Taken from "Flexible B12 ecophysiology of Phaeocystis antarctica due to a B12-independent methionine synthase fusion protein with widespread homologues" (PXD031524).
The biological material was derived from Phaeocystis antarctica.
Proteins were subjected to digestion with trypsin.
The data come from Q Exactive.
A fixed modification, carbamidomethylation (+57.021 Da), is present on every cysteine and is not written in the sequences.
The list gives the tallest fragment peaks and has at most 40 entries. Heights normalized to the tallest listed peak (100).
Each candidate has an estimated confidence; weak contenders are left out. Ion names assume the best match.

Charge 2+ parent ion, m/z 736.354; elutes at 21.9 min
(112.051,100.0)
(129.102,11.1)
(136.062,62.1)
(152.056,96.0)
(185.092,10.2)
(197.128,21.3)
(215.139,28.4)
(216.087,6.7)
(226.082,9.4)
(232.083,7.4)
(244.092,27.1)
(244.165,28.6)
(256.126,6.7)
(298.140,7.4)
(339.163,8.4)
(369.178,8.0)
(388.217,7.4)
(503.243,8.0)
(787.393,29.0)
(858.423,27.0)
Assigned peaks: y2 +PK (244.165) | y4 +GS (388.217) | y5 +D (503.243) | y8 +GQV (787.393) | y9 +A (858.423) | y1-H2O (129.102) | b3-H2O (339.163) | a2 (215.139)
Suggested sequence: EINEQAGQVDGSPK
How sure: probable, 90%
PTMs: none | Formula: C60H98N18O25 | Share of listed intensity explained: 29% | Cleavages seen: 5 of 13 | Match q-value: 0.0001 | Organism: Phaeocystis antarctica | Precursor neutral mass: 1470.693 Da | Stretches of unproven order: E1-Q5, G7-V9, G11-S12, P13-K14